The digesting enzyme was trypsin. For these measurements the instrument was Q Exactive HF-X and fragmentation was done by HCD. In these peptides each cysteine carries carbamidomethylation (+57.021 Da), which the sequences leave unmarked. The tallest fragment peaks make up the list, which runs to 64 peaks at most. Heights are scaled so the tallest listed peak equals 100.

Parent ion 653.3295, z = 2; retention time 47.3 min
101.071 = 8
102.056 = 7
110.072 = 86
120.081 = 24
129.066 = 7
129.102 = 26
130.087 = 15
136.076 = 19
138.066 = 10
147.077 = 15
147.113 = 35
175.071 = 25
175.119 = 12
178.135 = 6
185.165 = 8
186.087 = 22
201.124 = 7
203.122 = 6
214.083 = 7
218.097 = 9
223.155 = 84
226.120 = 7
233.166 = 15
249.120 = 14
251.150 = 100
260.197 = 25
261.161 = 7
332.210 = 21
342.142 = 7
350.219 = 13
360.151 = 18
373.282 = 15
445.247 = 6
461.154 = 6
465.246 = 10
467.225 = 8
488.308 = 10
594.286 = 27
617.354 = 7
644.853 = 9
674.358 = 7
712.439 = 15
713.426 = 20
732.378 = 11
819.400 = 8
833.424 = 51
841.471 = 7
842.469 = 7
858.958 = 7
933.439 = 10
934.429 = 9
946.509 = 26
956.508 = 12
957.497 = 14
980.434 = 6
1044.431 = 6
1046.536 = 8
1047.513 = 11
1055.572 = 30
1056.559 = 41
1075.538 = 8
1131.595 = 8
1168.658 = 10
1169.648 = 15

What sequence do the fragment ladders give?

The uncharged mass of the precursor at m/z 653.3295 (2+) is 1304.644 Da.

y series, read from the C-terminus, beginning at water plus a proton (19.018):
y1 147.113: +128.095 = K
y2 260.197: +113.084 = L/I
y3 373.282: +113.085 = L/I
y5 617.354: +244.072 = maybe D + E, or M(+15.99) + P; order not shown
y6 732.378: +115.024 = D
y7 833.424: +101.046 = T
y8 946.509: +113.085 = L/I
y10 1131.595: +185.086 = maybe A + N, or G + Q; order not shown
From: last y ion; to: whole peptide (MH+); difference: 174.06 = possibly S + S

The b series is read from the N-terminus and starts from a proton (1.007):
b2 175.071: +174.064 = possibly S + S
b4 360.151: +185.080 = maybe A + N, or G + Q; order not shown

The steps fix (174.064 Da)(185.080 Da)LTD(244.072 Da)LLK, where a mass stands for residues that they leave open. L = Leu or Ile.

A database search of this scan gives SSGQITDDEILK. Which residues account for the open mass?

174.064 = SS (calculated 174.064)
185.080 = GQ (calculated 185.080)
244.072 = DE (calculated 244.070)
The peptide's calculated mass is 1304.646 Da.

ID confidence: confident
Assignments:
101.07 Imm-Q
102.06 Imm-E
129.10 y1-H2O
130.09 y1-NH3
147.08 a2
147.11 y1
175.07 b2
214.08 b3-H2O
260.20 y2
342.14 b4-H2O
360.15 b4
373.28 y3
461.15 int TDDE
465.25 y8-NH3++
617.35 y5
732.38 y6
833.42 y7
946.51 y8
1056.56 y9-H2O
1131.60 y10
Another precursor seems to contribute: HLVDEPQNLIK [z=2] - b2 251.15, b3 350.22, b5 594.29, y6 712.44, b7 819.40, b8 933.44, y8 956.51, y9 1055.57, y10 1168.66